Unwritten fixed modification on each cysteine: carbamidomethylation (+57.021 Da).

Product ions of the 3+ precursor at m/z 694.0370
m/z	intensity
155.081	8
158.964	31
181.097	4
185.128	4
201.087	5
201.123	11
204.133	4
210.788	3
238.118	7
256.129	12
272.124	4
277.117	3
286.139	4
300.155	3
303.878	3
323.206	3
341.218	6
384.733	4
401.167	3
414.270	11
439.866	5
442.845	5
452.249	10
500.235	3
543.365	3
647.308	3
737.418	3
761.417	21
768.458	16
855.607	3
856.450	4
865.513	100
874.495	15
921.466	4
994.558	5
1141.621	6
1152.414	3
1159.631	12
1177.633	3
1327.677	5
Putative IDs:
1. GPTLAEALDAFEPPEKPIGK (99%)
Elemental formula: C95H150N22O30
Error: +0.2 ppm
Cleavages seen: 10 of 19
Taxon: Nitrososphaera viennensis
Precursor neutral mass: 2079.089 Da
Peak assignments:
155.081	8	b2
158.964	31	?
181.097	4	?
185.128	4	LA internal
201.087	5	AE internal
201.123	11	?
204.133	4	y2
210.788	3	?
238.118	7	b3-H2O
256.129	12	b3
272.124	4	AEA internal
277.117	3	FE internal
286.139	4	?
300.155	3	ALD internal
303.878	3	?
323.206	3	?
341.218	6	?
384.733	4	y7++
401.167	3	?
414.270	11	y4
439.866	5	?
442.845	5	?
452.249	10	PPEK internal
500.235	3	?
543.365	3	?
647.308	3	?
737.418	3	?
761.417	21	?
768.458	16	y7
855.607	3	?
856.450	4	y16++
865.513	100	y8
874.495	15	?
921.466	4	b10-H2O
994.558	5	y9
1141.621	6	y10
1152.414	3	?
1159.631	12	?
1177.633	3	?
1327.677	5	y12

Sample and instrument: The specimen is from Nitrososphaera viennensis EN76. Conditions of this sample: strain: EN76; material: membrane fraction; medium: freshwater medium with ammonium chloride and pyruvate; setting: continuous bioreactor culture; extract: n-dodecyl-beta-D-maltoside solubilised membrane proteins, gel bands. Cleaved with trypsin. Instrument used: Q Exactive HF. Charge deconvolution was applied to those fragments whose charge was readable.